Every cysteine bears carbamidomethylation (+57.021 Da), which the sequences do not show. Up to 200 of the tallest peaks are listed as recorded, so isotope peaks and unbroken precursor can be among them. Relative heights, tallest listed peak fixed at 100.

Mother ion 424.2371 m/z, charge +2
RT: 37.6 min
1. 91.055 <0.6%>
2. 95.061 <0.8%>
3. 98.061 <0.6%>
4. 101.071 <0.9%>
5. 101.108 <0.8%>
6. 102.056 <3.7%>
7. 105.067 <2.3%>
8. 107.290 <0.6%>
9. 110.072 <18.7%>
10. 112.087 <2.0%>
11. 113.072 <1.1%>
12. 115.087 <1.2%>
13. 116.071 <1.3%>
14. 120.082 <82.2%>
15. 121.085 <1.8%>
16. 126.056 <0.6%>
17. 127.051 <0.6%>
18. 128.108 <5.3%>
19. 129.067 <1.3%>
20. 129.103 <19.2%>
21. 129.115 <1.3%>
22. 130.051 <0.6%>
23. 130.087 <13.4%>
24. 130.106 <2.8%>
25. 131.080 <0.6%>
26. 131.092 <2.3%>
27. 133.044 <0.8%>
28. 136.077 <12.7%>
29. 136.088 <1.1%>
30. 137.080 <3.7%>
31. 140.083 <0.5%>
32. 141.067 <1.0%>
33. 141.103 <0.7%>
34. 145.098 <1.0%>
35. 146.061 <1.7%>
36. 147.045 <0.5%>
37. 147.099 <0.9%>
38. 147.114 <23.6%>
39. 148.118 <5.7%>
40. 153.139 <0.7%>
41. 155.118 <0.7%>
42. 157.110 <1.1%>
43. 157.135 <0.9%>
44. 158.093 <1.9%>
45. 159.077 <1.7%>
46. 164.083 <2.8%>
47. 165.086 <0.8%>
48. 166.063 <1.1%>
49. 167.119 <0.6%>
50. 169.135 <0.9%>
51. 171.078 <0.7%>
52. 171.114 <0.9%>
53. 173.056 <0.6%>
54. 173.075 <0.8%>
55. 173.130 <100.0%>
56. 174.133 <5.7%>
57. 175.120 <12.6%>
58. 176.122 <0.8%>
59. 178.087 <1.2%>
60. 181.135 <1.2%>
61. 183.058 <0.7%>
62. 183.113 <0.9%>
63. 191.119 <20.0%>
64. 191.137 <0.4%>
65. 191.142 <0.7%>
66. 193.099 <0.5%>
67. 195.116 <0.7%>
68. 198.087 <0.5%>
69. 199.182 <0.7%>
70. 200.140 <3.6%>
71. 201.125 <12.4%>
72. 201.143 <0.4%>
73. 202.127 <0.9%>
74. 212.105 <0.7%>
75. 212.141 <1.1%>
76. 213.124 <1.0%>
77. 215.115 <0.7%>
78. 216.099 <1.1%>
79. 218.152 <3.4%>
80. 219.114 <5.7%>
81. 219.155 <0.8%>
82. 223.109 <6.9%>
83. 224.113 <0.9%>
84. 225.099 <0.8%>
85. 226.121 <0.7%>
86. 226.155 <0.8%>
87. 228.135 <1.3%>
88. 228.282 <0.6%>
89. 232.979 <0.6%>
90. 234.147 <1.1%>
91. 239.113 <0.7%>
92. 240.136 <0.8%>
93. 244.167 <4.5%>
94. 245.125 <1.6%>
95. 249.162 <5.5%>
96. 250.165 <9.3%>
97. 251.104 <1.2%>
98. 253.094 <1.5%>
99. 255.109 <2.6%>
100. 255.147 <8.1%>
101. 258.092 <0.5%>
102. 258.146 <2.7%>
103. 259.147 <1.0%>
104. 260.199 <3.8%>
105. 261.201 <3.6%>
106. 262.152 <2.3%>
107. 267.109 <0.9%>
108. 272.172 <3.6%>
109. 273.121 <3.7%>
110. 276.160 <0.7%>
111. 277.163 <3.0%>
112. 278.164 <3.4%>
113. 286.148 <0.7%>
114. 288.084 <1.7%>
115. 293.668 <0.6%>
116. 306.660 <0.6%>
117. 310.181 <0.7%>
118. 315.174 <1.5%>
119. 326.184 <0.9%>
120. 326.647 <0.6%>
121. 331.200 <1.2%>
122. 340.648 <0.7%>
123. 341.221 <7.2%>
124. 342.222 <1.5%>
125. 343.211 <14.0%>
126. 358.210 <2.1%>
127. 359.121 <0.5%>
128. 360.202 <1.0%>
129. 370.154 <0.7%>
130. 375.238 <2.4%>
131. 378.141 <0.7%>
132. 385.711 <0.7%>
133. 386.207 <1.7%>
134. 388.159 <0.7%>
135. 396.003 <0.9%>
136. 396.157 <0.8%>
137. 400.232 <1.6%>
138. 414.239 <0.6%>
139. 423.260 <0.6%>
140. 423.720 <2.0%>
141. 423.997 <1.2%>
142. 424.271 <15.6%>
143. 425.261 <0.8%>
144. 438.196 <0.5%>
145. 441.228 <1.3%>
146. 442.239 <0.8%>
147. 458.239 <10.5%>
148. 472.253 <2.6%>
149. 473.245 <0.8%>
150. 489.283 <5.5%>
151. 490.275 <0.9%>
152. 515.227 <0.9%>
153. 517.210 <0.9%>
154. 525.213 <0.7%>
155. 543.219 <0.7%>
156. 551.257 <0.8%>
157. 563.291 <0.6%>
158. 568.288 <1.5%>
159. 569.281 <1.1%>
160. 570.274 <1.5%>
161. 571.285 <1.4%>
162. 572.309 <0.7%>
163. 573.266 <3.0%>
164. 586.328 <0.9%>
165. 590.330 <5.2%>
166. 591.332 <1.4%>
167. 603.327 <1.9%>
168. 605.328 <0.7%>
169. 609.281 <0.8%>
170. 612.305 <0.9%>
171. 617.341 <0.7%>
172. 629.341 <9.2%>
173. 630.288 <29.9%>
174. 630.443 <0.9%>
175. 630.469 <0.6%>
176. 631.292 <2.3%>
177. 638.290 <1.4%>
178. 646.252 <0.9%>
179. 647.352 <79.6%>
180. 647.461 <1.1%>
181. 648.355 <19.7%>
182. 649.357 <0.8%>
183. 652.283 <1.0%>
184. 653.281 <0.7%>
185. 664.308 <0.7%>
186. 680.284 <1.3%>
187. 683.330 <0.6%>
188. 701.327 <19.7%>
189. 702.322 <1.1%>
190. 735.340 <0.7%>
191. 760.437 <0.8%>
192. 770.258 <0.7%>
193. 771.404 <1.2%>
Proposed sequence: SIGTNLSR
Conf.: 99%
Also possible: n/a
Modified residues: none; Calculated monoisotopic mass: 846.4559 Da; Error: +4.4 ppm; Intensity explained: 37%; Measured neutral mass: 846.460 Da; Order not fixed by the main ion series: none
Labelled peaks:
112.087 → immonium R-NH3
129.115 → immonium R
157.110 → y1-H2O+
158.093 → y1-NH3+
173.130 → a2+
174.133 → a2+ M+1
175.120 → y1+
176.122 → y1+ M+1
183.113 → b2-H2O+
201.125 → b2+
202.127 → b2+ M+1
240.136 → b3-H2O+
245.125 → y2-NH3+
255.109 → int. GTN-H2O
258.146 → b3+
259.147 → b3+ M+1
262.152 → y2+
273.121 → int. GTN
315.174 → y6-H2O++
358.210 → y3-NH3+
375.238 → y3+
386.207 → int. IGTN
472.253 → y4-NH3+
489.283 → y4+
586.328 → b6+
590.330 → y5+
591.332 → y5+ M+1
629.341 → y6-H2O+
647.352 → y6+
648.355 → y6+ M+1
649.357 → y6+ M+2
760.437 → y7+

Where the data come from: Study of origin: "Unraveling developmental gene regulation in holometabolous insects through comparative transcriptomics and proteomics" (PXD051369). Organism of origin: Bombyx mori. Conditions of this sample: material: whole animal; time: egg, freshly laid (white); stage: egg. Digested with trypsin. Recorded with HCD fragmentation (instrument: Orbitrap Exploris 480).